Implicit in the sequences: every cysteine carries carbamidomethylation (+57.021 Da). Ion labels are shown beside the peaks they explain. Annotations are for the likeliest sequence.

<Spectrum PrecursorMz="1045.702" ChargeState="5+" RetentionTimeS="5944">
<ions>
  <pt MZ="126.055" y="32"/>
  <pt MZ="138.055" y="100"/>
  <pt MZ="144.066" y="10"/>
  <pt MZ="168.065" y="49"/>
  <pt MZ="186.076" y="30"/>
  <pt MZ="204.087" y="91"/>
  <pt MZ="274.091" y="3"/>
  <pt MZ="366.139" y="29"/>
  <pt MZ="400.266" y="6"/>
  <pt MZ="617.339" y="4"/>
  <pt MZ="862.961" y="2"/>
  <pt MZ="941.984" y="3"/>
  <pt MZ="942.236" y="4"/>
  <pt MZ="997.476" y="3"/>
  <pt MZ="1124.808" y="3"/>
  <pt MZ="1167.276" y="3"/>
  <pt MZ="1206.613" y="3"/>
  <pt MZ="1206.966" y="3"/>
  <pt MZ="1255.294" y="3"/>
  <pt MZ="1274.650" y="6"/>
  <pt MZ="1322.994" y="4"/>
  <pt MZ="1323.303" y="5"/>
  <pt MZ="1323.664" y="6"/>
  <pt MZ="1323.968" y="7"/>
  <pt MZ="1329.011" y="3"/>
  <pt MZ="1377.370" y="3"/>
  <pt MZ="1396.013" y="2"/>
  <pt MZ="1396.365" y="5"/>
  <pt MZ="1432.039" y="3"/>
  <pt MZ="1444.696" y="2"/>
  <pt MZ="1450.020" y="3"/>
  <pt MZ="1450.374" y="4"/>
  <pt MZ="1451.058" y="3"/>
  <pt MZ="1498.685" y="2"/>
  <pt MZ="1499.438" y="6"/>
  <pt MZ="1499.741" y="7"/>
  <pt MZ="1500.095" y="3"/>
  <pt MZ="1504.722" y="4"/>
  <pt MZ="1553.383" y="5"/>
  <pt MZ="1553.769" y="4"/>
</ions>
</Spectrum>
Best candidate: unknown

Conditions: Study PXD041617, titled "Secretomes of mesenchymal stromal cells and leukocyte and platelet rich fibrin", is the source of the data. The analysed material came from Homo sapiens. The study compares the secreted proteome of human bone marrow mesenchymal stromal cells with that of leukocyte- and platelet-rich fibrin, an established growth-factor therapy, in the context of wound healing and regeneration. Conditioned media from three donors per group were analysed by label-free quantitative proteomics, with an additional pooled sample per group. Conditions of this sample: material: L-PRF conditioned medium; extract: conditioned medium, 3 kDa ultrafiltration. The protease here was trypsin. Acquisition details: instrument LTQ Orbitrap Elite, fragmentation HCD.